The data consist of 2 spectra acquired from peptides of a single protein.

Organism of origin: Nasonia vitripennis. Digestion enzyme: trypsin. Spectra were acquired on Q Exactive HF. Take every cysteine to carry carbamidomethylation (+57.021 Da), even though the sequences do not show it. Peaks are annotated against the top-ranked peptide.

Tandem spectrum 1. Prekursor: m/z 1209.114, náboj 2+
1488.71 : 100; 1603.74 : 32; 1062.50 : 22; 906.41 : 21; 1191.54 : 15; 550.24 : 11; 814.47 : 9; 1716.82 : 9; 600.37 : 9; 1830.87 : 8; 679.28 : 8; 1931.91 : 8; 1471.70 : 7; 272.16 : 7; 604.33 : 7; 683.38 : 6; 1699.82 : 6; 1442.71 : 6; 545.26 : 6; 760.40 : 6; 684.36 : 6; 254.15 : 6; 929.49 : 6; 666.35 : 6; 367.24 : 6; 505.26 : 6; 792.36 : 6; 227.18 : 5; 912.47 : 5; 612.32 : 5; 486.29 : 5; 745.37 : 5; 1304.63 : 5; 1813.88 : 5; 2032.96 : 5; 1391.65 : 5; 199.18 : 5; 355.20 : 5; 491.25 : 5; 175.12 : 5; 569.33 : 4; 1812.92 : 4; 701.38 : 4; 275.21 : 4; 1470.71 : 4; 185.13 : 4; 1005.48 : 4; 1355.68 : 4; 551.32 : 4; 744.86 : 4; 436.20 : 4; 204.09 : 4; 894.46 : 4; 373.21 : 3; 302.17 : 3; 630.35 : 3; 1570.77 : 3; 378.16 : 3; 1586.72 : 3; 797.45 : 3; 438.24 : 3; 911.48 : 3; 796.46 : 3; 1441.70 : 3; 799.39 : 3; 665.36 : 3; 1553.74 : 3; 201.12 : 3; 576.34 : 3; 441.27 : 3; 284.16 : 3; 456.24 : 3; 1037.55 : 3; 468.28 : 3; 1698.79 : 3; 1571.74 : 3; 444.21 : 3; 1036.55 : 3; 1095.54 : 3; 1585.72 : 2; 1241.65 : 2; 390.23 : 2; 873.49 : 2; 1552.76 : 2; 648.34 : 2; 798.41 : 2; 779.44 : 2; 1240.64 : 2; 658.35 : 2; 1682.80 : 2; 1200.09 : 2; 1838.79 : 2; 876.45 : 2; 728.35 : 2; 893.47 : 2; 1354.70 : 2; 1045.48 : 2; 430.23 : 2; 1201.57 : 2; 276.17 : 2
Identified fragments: y1 (175.12), b2 (185.13), internal IS (201.12), b3-H2O (254.15), b3 (272.16), y2 (276.17), internal SLT-H2O (284.16), internal SLT (302.17), b4-H2O (367.24), internal LTTN (430.23), y3 (436.20), internal TNLD (444.21), internal VNLE (456.24), b5-H2O (468.28), b5 (486.29), y4 (550.24), b6-H2O (569.33), y5 (679.28), b7-H2O (683.38), b7-NH3 (684.36), b7 (701.38), y13++ (744.86), y6 (792.36), b8-H2O (796.46), b8-NH3 (797.45), b8 (814.47), y7 (906.41), b9-H2O (911.48), b9-NH3 (912.47), b9 (929.49), y8 (1005.48), y9-NH3 (1045.48), y9 (1062.50), y10 (1191.54), parent-H2O++ (1200.09), y11 (1304.63), y12 (1391.65), y13-H2O (1470.71), y13-NH3 (1471.70), y13 (1488.71), y14-H2O (1585.72), y14-NH3 (1586.72), y14 (1603.74), y15 (1716.82), y16 (1830.87), y17 (1931.91), y18 (2032.96)
ID: AISLTTNLDPSLEGVNLENCTR, very likely, 90%

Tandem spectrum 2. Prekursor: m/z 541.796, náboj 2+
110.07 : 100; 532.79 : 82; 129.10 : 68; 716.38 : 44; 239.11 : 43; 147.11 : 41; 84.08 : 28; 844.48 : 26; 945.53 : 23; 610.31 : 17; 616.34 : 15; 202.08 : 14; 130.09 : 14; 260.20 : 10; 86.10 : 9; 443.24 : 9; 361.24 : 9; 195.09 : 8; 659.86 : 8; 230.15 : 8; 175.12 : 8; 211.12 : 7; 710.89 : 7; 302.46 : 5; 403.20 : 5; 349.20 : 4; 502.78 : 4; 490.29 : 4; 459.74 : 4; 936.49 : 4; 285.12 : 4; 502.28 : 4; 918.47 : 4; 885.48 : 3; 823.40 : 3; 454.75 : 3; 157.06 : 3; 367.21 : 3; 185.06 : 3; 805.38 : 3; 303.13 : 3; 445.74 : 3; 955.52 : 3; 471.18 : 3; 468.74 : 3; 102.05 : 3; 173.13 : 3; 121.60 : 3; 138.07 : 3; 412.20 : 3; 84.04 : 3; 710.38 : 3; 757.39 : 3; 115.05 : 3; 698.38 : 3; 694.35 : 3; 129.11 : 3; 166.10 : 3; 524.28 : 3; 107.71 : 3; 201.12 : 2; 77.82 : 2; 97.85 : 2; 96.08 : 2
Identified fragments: Imm-E-H2O (84.04), Imm-K-NH3 (84.08), Imm-L/I (86.10), Imm-E (102.05), Imm-H (110.07), y1-H2O (129.10), y1-NH3 (130.09), y1 (147.11), a2 (211.12), internal TK (230.15), b2 (239.11), y2 (260.20), b3-H2O (349.20), y3 (361.24), b3 (367.21), b7-H2O++ (403.20), b7++ (412.20), b8-H2O++ (459.74), b8++ (468.74), y4 (490.29), parent-H2O++ (532.79), y6-H2O (698.38), y6 (716.38), b7-H2O (805.38), b7 (823.40), y7 (844.48), b8-H2O (918.47), b8 (936.49), y8 (945.53)
ID: HTKPEETLK, near certain, 99%

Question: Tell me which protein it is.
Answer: N-alpha-acetyltransferase 15, NatA auxiliary subunit (A0A7M7Q6R8).

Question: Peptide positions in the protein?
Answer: HTKPEETLK (268-276), AISLTTNLDPSLEGVNLENCTR (780-801).

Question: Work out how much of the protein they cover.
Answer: Residues covered: 31; residues in the protein: 867; coverage: 4%.